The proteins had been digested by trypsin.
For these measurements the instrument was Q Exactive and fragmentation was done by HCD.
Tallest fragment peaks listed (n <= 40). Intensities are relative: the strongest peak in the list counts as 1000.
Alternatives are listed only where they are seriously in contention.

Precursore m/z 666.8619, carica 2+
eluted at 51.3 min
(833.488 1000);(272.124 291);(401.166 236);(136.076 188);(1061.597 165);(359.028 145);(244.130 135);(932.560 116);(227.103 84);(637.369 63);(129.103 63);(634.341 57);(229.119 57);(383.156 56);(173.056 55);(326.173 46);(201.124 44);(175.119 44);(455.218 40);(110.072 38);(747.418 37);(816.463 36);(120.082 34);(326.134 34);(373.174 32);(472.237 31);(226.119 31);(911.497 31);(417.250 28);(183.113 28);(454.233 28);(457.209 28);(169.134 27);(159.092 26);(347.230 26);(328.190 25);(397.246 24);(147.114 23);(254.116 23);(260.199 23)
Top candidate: DGVEVPVSLVYR
Certainty: 99%
Modified residues: none
Elemental formula: C60H97N15O19
Calculated mass: 1331.7085 Da
Backbone bonds with an ion: 6 of 11
Order taken from the database: D1-G2, P6-V7, S8-Y11
Labelled peaks:
(833.488 1000) <y7>;(272.124 291) <b3>;(401.166 236) <b4>;(136.076 188) <Imm-Y>;(1061.597 165) <y9>;(359.028 145) <?>;(244.130 135) <a3>;(932.560 116) <y8>;(227.103 84) <?>;(637.369 63) <y5>;(129.103 63) <?>;(634.341 57) <?>;(229.119 57) <internal-VE>;(383.156 56) <b4-H2O>;(173.056 55) <b2>;(326.173 46) <internal-EVP>;(201.124 44) <internal-SL>;(175.119 44) <y1>;(455.218 40) <?>;(110.072 38) <?>;(747.418 37) <?>;(816.463 36) <y7-NH3>;(120.082 34) <?>;(326.134 34) <?>;(373.174 32) <a4>;(472.237 31) <?>;(226.119 31) <?>;(911.497 31) <?>;(417.250 28) <y7²⁺>;(183.113 28) <internal-SL-H2O>;(454.233 28) <?>;(457.209 28) <?>;(169.134 27) <?>;(159.092 26) <?>;(347.230 26) <?>;(328.190 25) <?>;(397.246 24) <internal-PVSL>;(147.114 23) <?>;(254.116 23) <b3-H2O>;(260.199 23) <?>